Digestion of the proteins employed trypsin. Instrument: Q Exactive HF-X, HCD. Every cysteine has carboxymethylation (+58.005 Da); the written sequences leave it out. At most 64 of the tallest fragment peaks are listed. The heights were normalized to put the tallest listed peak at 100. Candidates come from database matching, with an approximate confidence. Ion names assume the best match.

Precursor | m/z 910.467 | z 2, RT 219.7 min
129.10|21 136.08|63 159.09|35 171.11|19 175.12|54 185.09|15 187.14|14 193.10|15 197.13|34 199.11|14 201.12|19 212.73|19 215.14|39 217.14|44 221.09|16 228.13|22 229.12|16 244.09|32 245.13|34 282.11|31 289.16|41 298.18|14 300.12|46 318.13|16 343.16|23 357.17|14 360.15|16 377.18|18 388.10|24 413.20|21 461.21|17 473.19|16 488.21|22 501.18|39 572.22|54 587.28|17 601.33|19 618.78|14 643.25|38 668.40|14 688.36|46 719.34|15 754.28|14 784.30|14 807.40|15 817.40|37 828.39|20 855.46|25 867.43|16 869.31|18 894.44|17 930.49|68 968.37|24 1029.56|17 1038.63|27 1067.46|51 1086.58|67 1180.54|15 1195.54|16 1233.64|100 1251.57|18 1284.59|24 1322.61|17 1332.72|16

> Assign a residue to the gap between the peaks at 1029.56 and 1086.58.
Observed 57.02, residue mass 57.02, matched to glycine (G).

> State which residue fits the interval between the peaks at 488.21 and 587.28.
The match is valine (V): gap 99.07, residue mass 99.07.

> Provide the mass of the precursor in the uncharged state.
1818.919 Da, obtained as 2 × (m/z − 1.00728).

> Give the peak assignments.
175.12 [y1 +R] | 601.33 [y5] | 688.36 [y6 +S] | 817.40 [y7 +E] | 930.49 [y8 +L] | 1029.56 [y9 +V] | 1086.58 [y10 +G] | 1233.64 [y11 +F] | 1332.72 [y12 +V] | 245.13 [b2 +MI] | 360.15 [b3 +D] | 488.21 [b4 +Q] | 587.28 [b5 +V] | 217.14 [a2] | 343.16 [int. DQV] | 357.17 [int. IDQ]

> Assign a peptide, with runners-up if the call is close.
  MIDQVFGVLESPELSR, very high

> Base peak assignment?
The peak at m/z 1233.64 is the ion y11, which here means the last 11 residues (FGVLESPELSR), charge 1+.

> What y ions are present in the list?
y1, y5, y6, y7, y8, y9, y10, y11 and y12.

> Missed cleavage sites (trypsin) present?
None were missed.